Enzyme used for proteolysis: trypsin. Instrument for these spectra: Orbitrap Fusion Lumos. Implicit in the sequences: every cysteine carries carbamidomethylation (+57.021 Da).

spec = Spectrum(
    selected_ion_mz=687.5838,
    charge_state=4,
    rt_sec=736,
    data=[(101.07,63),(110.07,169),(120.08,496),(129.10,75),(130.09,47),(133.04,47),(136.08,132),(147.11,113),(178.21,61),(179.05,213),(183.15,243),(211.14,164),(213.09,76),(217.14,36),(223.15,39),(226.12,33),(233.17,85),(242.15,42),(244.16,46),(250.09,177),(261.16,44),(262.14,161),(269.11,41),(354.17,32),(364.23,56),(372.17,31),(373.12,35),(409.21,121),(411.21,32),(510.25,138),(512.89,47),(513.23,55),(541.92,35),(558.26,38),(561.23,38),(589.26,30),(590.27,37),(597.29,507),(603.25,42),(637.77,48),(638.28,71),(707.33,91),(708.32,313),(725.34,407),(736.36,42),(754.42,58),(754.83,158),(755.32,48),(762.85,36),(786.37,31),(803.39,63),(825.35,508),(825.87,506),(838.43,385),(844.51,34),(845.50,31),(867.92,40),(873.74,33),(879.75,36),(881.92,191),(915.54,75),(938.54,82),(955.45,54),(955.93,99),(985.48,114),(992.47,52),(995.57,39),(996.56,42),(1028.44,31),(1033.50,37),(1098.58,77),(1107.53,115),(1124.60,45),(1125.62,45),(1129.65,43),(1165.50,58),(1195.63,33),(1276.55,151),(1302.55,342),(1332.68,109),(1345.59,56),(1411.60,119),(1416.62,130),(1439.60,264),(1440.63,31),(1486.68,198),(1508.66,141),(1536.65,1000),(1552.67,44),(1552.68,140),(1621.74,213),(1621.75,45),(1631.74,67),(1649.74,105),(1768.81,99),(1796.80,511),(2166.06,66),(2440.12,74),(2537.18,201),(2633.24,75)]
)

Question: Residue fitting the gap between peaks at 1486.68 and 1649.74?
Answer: The match is tyrosine (Y): gap 163.06, residue mass 163.06.

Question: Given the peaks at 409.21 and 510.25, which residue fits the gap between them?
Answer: A gap of 101.04 fits threonine (T), residue mass 101.05.

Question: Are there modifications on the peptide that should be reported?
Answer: No modifications to list.

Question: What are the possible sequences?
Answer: IPPDCTTELNHHAYLFLQSTFDK 0.99

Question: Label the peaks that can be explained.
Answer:
y1: 147.11
y2: 262.14
y3: 409.21
y4: 510.25
y5: 597.29
y6: 725.34
y7: 838.43
y9: 1098.58
y11: 1332.68
y20: 2440.12
y21: 2537.18
b2: 211.14
b12(2+): 708.32
b13: 1486.68
b14: 1649.74
b15(2+): 881.92
b16(2+): 955.45
y1-H2O: 129.10
y1-NH3: 130.09
y6-H2O(2+): 354.17
y7-NH3(2+): 411.21
b14-H2O: 1631.74
a2: 183.15
a14: 1621.74
int HAY: 372.17
int PDC: 373.12
immonium Q: 101.07
immonium H: 110.07
immonium F: 120.08
immonium C(cam): 133.04
immonium Y: 136.08

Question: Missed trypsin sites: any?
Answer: None.

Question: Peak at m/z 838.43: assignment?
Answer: For m/z 838.43, the assignment is y7: the last 7 residues (LQSTFDK), charge 1+.

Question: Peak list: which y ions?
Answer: y1, y2, y3, y4, y5, y6, y7, y9, y11, y20 and y21.

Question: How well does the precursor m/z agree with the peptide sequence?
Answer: The deviation from the calculated m/z of 687.5838 is 0.0 ppm.